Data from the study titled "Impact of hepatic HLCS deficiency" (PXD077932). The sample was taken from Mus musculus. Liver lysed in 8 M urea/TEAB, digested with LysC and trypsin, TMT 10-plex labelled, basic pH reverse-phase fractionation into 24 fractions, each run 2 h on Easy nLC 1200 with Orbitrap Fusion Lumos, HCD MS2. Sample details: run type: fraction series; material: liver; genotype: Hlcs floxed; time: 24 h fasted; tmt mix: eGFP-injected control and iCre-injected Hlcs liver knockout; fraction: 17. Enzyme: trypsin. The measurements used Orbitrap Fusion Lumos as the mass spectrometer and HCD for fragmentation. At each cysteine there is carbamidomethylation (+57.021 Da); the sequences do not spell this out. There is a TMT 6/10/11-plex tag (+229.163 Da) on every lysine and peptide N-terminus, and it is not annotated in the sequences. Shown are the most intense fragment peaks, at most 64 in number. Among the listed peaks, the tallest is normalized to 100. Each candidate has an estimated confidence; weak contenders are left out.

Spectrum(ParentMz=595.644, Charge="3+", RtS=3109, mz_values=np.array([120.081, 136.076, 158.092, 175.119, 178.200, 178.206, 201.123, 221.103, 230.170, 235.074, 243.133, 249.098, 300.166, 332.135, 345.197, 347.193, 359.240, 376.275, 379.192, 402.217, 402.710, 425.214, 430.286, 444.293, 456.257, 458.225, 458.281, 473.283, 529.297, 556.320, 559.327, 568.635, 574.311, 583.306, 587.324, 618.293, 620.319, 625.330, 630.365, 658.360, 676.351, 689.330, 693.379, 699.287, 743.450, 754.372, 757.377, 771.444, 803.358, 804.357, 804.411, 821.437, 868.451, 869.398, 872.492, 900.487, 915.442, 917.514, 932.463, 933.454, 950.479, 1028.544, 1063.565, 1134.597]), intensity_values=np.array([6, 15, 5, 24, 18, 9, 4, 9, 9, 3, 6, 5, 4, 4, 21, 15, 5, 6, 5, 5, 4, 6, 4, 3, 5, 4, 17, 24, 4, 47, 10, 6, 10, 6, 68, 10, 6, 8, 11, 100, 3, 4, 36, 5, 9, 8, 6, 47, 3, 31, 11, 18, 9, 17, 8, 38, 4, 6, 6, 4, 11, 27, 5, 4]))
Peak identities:
mz,ion
658.360,b4
587.324,b3
771.444,b5
556.320,y5-CH4SO
900.487,b6
693.379,y6-CH4SO
1028.544,b7
175.119,y1
473.283,y4
345.197,b1
821.437,y7-CH4SO
458.281,b2
347.193,y6-CH4SO 2+
630.365,a4
950.479,y8-CH4SO
574.311,precursor-CH4SO 3+
559.327,a3
743.450,a5
230.170,whole tag
872.492,a6
243.133,int. LE
757.377,y6
583.306,b8 2+
620.319,y5
379.192,y6 2+
158.092,y1-NH3
1063.565,y9-CH4SO
359.240,y3
456.257,y4-NH3
430.286,a2
1134.597,y10-CH4SO
Peptide call: DLEALEQHM(+15.99)NALR, probability 99%
Modified residues: oxidation on M9
Molecular formula: C72[13C]4H126N21[15N]O25S
Intensity explained: 71%
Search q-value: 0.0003
Measured neutral mass: 1783.910 Da